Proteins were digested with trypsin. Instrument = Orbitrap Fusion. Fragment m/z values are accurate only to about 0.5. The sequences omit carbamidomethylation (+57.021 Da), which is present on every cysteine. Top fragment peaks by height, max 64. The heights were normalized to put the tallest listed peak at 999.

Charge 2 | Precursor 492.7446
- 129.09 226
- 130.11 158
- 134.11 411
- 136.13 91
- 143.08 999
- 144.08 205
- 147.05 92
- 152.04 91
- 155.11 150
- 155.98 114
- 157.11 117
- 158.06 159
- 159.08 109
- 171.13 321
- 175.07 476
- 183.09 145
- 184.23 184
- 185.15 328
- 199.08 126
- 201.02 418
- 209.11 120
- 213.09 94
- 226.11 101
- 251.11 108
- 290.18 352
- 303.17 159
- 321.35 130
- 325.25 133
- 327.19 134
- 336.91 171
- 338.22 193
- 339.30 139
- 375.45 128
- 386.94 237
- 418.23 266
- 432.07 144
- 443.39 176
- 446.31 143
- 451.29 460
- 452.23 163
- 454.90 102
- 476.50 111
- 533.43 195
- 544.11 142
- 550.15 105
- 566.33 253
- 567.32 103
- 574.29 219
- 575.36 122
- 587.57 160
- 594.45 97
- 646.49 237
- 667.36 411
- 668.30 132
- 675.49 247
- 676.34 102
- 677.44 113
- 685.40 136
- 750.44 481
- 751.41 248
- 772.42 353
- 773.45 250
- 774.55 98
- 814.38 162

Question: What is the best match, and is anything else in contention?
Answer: GIM(+15.99)TDLYR
ID confidence: 99%
Alternatives: n/a

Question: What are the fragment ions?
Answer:
143.08  a(2)
175.07  y(1)
451.29  y(3)
667.36  y(5)
290.18  a(3)
171.13  b(2)
566.33  y(4)
338.22  y(2)
452.23  y(3) isotope
814.38  y(6)
158.06  y(1)-NH3
668.30  y(5) isotope
157.11  y(1)-H2O
567.32  y(4) isotope
136.13  Imm-Y

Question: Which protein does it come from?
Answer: Phosphoenolpyruvate carboxykinase [GTP] (pckG, A0QP32), residues 110 to 117.